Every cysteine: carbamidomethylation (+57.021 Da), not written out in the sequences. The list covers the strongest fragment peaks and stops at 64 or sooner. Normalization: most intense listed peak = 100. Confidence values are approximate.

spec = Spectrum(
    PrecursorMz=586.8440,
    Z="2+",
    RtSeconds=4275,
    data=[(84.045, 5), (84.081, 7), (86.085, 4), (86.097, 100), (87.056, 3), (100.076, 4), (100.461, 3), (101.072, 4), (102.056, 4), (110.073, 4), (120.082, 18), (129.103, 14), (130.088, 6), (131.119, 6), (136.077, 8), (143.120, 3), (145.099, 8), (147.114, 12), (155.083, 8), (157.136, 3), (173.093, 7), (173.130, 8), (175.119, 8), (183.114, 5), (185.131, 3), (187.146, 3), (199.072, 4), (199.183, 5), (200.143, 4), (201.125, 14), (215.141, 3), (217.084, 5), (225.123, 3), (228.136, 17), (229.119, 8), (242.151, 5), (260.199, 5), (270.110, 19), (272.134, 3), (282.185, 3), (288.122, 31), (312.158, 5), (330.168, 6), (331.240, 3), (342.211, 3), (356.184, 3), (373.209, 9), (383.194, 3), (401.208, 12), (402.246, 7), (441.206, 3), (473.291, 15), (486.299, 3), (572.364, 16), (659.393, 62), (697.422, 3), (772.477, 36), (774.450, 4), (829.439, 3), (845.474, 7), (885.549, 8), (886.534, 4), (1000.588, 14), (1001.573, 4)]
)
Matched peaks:
- 175.119: y_1
- 402.246: y_3
- 473.291: y_4
- 572.364: y_5
- 659.393: y_6
- 772.477: y_7
- 885.549: y_8
- 1000.588: y_9
- 173.093: b_2
- 288.122: b_3
- 401.208: b_4
- 272.134: y_2-NH3
- 155.083: b_2-H2O
- 270.110: b_3-H2O
- 383.194: b_4-H2O
- 145.099: a_2
- 157.136: int AL-CO
- 173.130: int LS-CO
- 183.114: int LS-H2O
- 185.131: int AL
- 199.072: int TD-H2O
- 200.143: int LN-CO
- 201.125: int LS
- 217.084: int TD
- 228.136: int LN
- 229.119: int DL
- 312.158: int TDL-H2O
- 330.168: int TDL
- 86.097: imm L/I
- 87.056: imm N
Interpretation: ATDLLSVALNR
ID confidence: 0.99
Elemental formula: C50H89N15O17 | Calculated mass: 1171.6561 Da | Mass error: +14.8 ppm | Explained intensity: 71% | Cleavages seen: 8 of 10 | Source protein: 3-keto-steroid reductase/17-beta-hydroxysteroid dehydrogenase 7 (HSD17B7, P56937) | Residues: 199-209 | Observed mass: 1171.673 Da | Peptide ends: one end was not made by the enzyme

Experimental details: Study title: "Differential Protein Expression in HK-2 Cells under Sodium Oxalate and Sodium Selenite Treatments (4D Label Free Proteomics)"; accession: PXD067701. Origin (species): Homo sapiens. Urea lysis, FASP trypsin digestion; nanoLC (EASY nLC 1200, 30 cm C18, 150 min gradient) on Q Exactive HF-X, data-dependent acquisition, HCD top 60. The sample: strain: HK-2; material: cells. Cleaved with trypsin. For these spectra the fragmentation method was HCD.